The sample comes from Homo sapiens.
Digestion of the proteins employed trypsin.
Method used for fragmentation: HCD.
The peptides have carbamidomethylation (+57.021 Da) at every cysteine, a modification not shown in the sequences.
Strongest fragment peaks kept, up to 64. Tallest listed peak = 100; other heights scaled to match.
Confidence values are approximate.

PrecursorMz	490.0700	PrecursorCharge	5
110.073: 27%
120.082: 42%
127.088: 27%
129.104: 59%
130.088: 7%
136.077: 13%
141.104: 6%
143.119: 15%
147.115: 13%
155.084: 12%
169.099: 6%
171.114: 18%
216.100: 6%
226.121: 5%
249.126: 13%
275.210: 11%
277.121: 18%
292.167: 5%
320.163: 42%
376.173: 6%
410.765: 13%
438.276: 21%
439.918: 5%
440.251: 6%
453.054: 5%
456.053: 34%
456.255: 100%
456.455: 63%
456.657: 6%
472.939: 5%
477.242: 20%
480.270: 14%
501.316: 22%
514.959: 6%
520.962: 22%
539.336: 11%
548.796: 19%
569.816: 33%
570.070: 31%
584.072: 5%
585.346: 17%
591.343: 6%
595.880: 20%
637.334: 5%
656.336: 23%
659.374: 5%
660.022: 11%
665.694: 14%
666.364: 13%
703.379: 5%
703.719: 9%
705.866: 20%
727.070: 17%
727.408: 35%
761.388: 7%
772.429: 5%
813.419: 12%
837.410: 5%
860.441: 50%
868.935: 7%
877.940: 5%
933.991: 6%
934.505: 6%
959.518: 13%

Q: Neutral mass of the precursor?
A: Taking the proton mass 1.00728 off the m/z and then multiplying by 5 gives 2445.314 Da.

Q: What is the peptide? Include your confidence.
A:
- LGPALKIQSQVSQHVGSMFYKK	0.90

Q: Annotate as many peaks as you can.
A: 110.07 H immonium, 120.08 F immonium, 129.10 y1-H2O, 130.09 y1-NH3, 136.08 Y immonium, 143.12 a2, 147.12 y1, 171.11 b2, 226.12 int(GPA), 275.21 y2, 438.28 y3, 456.05 y20 5+, 548.80 y9 2+, 585.35 y4, 656.34 y11 2+, 665.69 y17 3+, 705.87 y12 2+, 727.07 y19 3+, 727.41 y19 3+ 13C, 761.39 y13-NH3 2+, 813.42 y14 2+, 860.44 y7, 868.94 y15-NH3 2+, 933.99 y16 2+, 959.52 y8